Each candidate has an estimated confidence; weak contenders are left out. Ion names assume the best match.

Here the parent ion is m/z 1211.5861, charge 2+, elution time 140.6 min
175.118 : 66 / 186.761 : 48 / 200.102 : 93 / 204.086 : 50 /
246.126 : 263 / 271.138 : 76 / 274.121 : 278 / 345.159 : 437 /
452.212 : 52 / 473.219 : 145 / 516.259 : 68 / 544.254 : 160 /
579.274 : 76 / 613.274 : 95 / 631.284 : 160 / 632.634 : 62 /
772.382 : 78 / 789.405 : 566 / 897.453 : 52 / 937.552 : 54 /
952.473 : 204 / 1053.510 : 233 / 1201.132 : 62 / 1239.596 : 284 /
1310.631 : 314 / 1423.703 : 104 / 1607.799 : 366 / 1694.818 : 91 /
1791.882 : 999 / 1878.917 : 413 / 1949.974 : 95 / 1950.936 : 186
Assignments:
y1 175.118
y4 579.274
y6 789.405
y7 952.473
y8 1053.510
y9 1239.596
y10 1310.631
y11 1423.703
y13 1607.799
y14 1694.818
y15 1791.882
y16 1878.917
y17 1949.974
b2 274.121
b3 345.159
b4 473.219
b5 544.254
b6 631.284
y6-NH3 772.382
b6-H2O 613.274
a2 246.126
a5 516.259
int(AQ) 200.102
int(AQA) 271.138
Proposed peptide: C(+57.02)LAQASPSPSIAWTYPLSMWR
Conf.: secure
Could also be: none
Modified residues: carbamidomethylation on C1 | Chemical formula: C110H164N28O30S2 | Calculated mass: 2421.1610 Da | Bond coverage: 15 of 20 | From protein: Leucine-rich repeat, immunoglobulin-like domain and transmembrane domain-containing protein 2 (LRIT2, A6NDA9) | Species: Homo sapiens | Order taken from the database: C1-L2, P9-S10, P16-L17, S18-W20

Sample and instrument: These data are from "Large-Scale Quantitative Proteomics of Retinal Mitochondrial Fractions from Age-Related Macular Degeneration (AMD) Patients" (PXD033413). The specimen is from Homo sapiens. Protease used: trypsin. Recorded on Orbitrap Fusion Lumos.